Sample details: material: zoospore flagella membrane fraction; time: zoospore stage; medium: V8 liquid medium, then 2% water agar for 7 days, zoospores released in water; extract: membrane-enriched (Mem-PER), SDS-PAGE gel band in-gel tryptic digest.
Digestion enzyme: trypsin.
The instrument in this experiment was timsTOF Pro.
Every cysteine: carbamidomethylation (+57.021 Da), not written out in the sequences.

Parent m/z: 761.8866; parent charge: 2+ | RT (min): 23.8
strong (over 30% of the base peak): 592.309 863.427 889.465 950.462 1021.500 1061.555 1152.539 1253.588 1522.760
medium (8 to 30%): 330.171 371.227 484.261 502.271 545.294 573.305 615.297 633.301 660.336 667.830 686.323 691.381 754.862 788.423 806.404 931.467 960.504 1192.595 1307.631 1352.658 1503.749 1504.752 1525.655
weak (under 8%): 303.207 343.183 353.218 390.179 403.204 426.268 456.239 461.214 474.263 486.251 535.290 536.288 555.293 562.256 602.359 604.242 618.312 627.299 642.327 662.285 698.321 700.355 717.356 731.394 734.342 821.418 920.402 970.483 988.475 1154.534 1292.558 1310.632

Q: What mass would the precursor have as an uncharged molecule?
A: The value is 1521.759 Da, the product of (m/z − 1.00728) and 2.

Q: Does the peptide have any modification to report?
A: No, none.

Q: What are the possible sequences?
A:
* GIVTMASGDVGPQYK (0.99)

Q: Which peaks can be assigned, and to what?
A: 353.218 b4-H2O; 371.227 b4; 403.204 int VTMA; 484.261 b5-H2O; 502.271 b5; 535.290 y4; 555.293 b6-H2O; 573.305 b6; 592.309 y5; 627.299 y12++; 642.327 b7-H2O; 660.336 b7; 667.830 y13-H2O++; 691.381 y6; 717.356 b8; 806.404 y7; 863.427 y8; 931.467 b10; 950.462 y9; 970.483 b11-H2O; 988.475 b11; 1021.500 y10; 1152.539 y11; 1253.588 y12; 1352.658 y13; 1522.760 precursor

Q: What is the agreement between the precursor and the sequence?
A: The theoretical value, m/z 761.8821, yields a relative error of +5.9 ppm.

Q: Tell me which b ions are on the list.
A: b4, b5, b6, b7, b8, b10 and b11.

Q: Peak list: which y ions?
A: y4, y5, y6, y7, y8, y9, y10, y11, y12 and y13.

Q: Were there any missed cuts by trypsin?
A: Count: 0.